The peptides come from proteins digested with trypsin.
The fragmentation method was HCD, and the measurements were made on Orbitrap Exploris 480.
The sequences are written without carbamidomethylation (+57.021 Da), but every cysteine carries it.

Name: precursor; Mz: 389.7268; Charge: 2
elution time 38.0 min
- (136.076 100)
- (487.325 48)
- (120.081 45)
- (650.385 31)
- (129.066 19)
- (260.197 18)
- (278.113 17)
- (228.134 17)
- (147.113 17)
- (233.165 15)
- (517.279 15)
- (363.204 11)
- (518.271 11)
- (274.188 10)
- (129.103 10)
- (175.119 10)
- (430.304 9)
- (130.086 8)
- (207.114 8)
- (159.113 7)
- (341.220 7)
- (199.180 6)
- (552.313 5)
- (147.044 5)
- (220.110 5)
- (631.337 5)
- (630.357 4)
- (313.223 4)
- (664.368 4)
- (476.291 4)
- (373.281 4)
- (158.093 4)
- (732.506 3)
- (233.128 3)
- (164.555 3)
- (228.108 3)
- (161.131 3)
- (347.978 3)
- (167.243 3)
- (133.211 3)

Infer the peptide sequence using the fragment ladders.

Charge 2+ and m/z 389.7268 put the neutral mass of the precursor at 777.439 Da.

y fragments, read from the C-terminus, starting with one water and one proton (19.018):
y1 147.113: +128.095 = K
y2 260.197: +113.084 = L/I
y3 373.281: +113.084 = L/I
y4 430.304: +57.023 = G
y5 487.325: +57.021 = G
y6 650.385: +163.060 = Y
Last y ion to whole peptide (MH+): 128.06 = a gap that fits Q, or A + G (order open)

Partial sequence: <128.06>YGGLLK. Mass does not tell L from I, so L stands for either.

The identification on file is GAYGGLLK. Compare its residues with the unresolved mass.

The gap of 128.06 is GA, calculated 128.059.
The whole peptide comes to 777.438 Da, against 777.439 measured.

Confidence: 0.99
Ion assignments: 129.066 = b(2)+, 129.103 = y(1)-H2O+, 130.086 = y(1)-NH3+, 136.076 = immonium Y, 147.113 = y(1)+, 228.134 = GGL internal, 260.197 = y(2)+, 278.113 = YGG internal, 341.220 = GGLL internal, 373.281 = y(3)+, 430.304 = y(4)+, 487.325 = y(5)+, 650.385 = y(6)+